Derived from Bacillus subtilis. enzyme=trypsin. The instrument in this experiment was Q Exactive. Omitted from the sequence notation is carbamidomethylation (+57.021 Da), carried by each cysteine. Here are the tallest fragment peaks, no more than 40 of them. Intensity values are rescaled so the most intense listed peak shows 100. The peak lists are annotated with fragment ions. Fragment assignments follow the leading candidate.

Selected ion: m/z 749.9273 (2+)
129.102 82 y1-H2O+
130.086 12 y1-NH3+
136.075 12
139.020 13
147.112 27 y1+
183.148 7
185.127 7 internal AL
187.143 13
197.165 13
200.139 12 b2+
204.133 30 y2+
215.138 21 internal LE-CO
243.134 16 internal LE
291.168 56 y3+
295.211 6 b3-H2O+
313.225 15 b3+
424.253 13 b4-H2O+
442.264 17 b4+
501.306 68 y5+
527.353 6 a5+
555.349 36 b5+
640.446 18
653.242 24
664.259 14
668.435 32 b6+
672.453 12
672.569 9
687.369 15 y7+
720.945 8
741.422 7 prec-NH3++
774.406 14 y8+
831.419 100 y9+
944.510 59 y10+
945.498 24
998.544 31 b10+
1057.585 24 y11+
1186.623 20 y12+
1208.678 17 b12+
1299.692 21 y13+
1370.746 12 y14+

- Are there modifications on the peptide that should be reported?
  No, there is none to report.

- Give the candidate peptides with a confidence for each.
  KALELIGSGEPISGK
Confidence in the match: secure, 99%
Lower-ranked matches: -

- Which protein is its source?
  Probable enoyl-CoA hydratase (fadB, P94549), residues 154 to 168.

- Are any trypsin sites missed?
  1 left uncut: after K1.

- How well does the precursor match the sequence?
  Calc. m/z 749.9274, error -0.1 ppm.

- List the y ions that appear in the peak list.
  y1, y2, y3, y5, y7, y8, y9, y10, y11, y12, y13 and y14.